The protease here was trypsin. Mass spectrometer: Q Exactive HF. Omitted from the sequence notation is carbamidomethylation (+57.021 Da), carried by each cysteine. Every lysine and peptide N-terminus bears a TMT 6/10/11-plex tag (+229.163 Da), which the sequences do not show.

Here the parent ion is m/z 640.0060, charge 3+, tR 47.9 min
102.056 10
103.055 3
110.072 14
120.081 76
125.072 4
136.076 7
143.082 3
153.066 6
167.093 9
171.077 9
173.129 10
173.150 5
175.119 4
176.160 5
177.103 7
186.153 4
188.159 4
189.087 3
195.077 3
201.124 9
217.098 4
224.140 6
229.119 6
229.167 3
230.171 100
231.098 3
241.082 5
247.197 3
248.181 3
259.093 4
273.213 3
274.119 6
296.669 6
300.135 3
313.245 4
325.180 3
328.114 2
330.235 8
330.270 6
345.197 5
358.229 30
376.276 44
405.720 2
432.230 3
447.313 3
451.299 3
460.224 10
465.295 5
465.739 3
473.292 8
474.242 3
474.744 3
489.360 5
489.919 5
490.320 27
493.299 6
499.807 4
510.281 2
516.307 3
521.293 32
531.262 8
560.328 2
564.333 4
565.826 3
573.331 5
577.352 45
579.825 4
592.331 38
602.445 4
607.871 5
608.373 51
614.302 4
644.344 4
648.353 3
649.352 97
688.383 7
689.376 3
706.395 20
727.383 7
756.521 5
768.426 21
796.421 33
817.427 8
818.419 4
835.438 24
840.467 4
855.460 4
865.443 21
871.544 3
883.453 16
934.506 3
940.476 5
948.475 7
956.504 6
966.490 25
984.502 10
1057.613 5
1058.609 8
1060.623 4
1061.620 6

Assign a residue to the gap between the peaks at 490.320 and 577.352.
The gap equals 87.032 and corresponds to serine (S), which has a residue mass of 87.032.

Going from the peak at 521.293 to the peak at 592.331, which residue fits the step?
The residue mass of alanine (A) is 71.037, which matches the gap of 71.038.

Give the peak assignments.
376.28 [y1 +K] | 490.32 [y2 +N] | 577.35 [y3 +S] | 706.40 [y4 +E] | 835.44 [y5 +E] | 934.51 [y6 +V] | 358.23 [b1 +Q] | 521.29 [b2 +Y] | 592.33 [b3 +A] | 649.35 [b4 +G] | 796.42 [b5 +F] | 883.45 [b6 +S] | 984.50 [b7 +T] | 473.29 [y2-NH3] | 560.33 [y3-NH3] | 688.38 [y4-H2O] | 817.43 [y5-H2O] | 865.44 [b6-H2O] | 966.49 [b7-H2O] | 330.24 [a1] | 493.30 [a2] | 564.33 [a3] | 768.43 [a5] | 855.46 [a6] | 956.50 [a7] | 171.08 [internal ST-H2O] | 173.13 [internal TV-CO] | 189.09 [internal ST] | 201.12 [internal TV] | 229.12 [internal VE] | 231.10 [internal EE-CO] | 241.08 [internal EE-H2O] | 259.09 [internal EE] | 102.06 [immonium E] | 120.08 [immonium F] | 136.08 [immonium Y] | 230.17 [cleaved tag]

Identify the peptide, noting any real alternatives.
QYAGFSTVEESNK
Confidence: very high
Other candidates: none

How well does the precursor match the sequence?
Calculation gives m/z 640.0035, hence an error of +4.0 ppm.